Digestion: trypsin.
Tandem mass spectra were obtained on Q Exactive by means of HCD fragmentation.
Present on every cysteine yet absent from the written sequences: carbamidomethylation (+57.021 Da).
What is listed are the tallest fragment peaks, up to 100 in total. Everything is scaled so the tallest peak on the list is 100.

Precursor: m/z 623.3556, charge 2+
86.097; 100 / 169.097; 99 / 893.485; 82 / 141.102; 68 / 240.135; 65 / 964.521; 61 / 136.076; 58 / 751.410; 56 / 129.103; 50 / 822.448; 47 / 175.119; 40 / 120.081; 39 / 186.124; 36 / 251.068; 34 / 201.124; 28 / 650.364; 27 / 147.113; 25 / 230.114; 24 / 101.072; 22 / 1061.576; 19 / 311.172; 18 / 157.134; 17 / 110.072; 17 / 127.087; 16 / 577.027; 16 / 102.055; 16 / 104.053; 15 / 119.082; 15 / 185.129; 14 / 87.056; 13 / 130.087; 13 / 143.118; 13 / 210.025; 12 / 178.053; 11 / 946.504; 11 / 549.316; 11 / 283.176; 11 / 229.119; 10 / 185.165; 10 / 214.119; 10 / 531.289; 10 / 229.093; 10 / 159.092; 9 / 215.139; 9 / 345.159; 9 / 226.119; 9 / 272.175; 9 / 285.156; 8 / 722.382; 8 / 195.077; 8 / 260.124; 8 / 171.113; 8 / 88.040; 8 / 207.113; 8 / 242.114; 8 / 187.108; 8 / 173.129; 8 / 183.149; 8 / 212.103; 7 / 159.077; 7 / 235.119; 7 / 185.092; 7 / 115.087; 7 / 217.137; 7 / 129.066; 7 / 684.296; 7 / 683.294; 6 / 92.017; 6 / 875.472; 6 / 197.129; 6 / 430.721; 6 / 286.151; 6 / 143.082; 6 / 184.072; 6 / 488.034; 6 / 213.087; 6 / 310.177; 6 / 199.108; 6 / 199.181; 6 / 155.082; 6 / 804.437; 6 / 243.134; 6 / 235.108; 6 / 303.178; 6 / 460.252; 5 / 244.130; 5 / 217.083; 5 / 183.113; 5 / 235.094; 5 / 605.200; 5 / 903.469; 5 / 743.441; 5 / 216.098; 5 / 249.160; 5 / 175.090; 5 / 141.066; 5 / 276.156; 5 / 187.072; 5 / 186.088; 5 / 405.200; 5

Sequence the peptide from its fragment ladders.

The uncharged mass of the precursor at m/z 623.3556 (2+) is 1244.697 Da.

Stepping through the y ions from the C-terminus, beginning from water plus a proton (19.018):
y1 175.119: +156.101 = R
y2 303.178: +128.059 = Q
y4 549.316: +246.138 = a gap that could be F + V
y5 650.364: +101.048 = T
y6 751.410: +101.046 = T
y7 822.448: +71.038 = A
y8 893.485: +71.037 = A
y9 964.521: +71.036 = A
y10 1061.576: +97.055 = P
From the end of the y ladder to the whole peptide (MH+): 184.13 = a gap that could be A + L/I

That gives <gap 184.13>PAAATT<gap 246.138>QR; these steps do not settle the rest.

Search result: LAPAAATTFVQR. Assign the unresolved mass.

LA weighs 184.121, for the gap of 184.13.
FV weighs 246.137, for the gap of 246.138.
Whole peptide: calculated 1244.688 Da, measured 1244.697.

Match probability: 0.99
Peak annotations:
86.097,Imm-L/I
101.072,Imm-Q
120.081,Imm-F
157.134,a(2)
175.119,y(1)
185.129,b(2)
214.119,int. AAA
226.119,int. AAT-H2O
240.135,int. APA
244.130,int. AAT
286.151,y(2)-NH3
303.178,y(2)
311.172,int. APAA
531.289,y(10)(2+)
549.316,y(4)
650.364,y(5)
751.410,y(6)
804.437,y(7)-H2O
822.448,y(7)
875.472,y(8)-H2O
893.485,y(8)
946.504,y(9)-H2O
964.521,y(9)
1061.576,y(10)